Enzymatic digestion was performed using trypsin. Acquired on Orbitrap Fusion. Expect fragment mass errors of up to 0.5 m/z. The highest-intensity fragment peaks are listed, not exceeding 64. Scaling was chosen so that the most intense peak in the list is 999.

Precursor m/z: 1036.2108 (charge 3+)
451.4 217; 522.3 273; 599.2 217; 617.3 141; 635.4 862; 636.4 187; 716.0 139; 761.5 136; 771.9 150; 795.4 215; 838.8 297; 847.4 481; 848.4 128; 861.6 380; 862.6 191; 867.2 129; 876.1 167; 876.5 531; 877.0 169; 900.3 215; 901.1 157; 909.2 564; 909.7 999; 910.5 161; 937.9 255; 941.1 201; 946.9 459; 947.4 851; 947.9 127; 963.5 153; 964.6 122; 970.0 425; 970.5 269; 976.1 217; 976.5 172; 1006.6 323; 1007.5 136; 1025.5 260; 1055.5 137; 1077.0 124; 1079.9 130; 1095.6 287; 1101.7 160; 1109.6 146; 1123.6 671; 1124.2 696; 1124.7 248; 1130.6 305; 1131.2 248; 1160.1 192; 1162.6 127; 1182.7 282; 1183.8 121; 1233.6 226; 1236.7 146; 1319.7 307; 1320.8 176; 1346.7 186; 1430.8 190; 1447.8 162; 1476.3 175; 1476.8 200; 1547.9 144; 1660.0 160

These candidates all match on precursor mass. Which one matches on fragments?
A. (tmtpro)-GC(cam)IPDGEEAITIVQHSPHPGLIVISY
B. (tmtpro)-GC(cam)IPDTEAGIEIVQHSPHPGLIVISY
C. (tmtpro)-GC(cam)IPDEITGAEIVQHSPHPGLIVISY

A: (tmtpro)-GC(cam)IPDGEEAITIVQHSPHPGLIVISY. For the b and y ions, the match counts are 19 for A, 16 for B and 15 for C.

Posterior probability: 0.99
Marked peaks: 522.3 -> b2 | 617.3 -> b3-H2O or b9++ | 635.4 -> b3 | 636.4 -> b3 iso1 | 847.4 -> b5 | 848.4 -> b5 iso1 | 861.6 -> y8 | 862.6 -> y8 iso1 | 876.5 -> b22+++ or a6 | 909.2 -> b23+++ | 937.9 -> y17++ | 946.9 -> b24+++ | 976.1 -> b25+++ | 1006.6 -> b16++ | 1055.5 -> b17++ | 1095.6 -> y10 | 1123.6 -> b18++ | 1130.6 -> y21++ | 1162.6 -> b8 | 1182.7 -> y11 | 1183.8 -> y11 iso1 | 1233.6 -> b9 | 1236.7 -> y23++ | 1319.7 -> y12 | 1320.8 -> y12 iso1 | 1346.7 -> b10 | 1447.8 -> y13 or b11 | 1660.0 -> y15